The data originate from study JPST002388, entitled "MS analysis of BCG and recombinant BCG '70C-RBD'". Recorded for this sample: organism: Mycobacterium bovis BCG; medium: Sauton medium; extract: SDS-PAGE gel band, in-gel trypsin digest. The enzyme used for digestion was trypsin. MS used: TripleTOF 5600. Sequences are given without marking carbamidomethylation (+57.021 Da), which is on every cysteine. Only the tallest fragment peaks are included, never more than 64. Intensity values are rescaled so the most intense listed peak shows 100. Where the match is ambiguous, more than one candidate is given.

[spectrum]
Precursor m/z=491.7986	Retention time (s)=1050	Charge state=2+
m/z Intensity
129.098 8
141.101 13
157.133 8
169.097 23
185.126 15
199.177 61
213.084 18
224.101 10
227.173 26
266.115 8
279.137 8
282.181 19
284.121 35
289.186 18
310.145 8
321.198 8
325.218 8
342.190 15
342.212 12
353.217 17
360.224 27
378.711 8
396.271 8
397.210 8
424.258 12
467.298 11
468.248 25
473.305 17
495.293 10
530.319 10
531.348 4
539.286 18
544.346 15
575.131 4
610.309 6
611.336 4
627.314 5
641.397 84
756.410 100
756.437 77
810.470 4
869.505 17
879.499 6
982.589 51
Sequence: LIDPALAAAK [confident]
Modifications: none
Molecular formula: C45H79N11O13
Calculated monoisotopic mass: 981.5859 Da
Precursor mass error: -3.3 ppm
Intensity explained: 68%
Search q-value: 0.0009
Order taken from the database: A8-K10
Assignments: y7 (641.40) | y8 (756.44) | a2 (199.18) | prec (982.59) | int(DPA) (284.12) | y4 (360.22) | b2 (227.17) | int(PA) (169.10) | int(PAL) (282.18) | y3 (289.19) | int(DP) (213.08) | int(PALA) (353.22) | y5 (473.31) | y9 (869.51) | int(AL) (185.13) | y6 (544.35) | int(PA-28) (141.10) | y4-18 (342.21) | int(PALAAA) (495.29) | int(AL-28) (157.13) | y7(2+) (321.20) | y8(2+) (378.71) | int(IDPA) (397.21)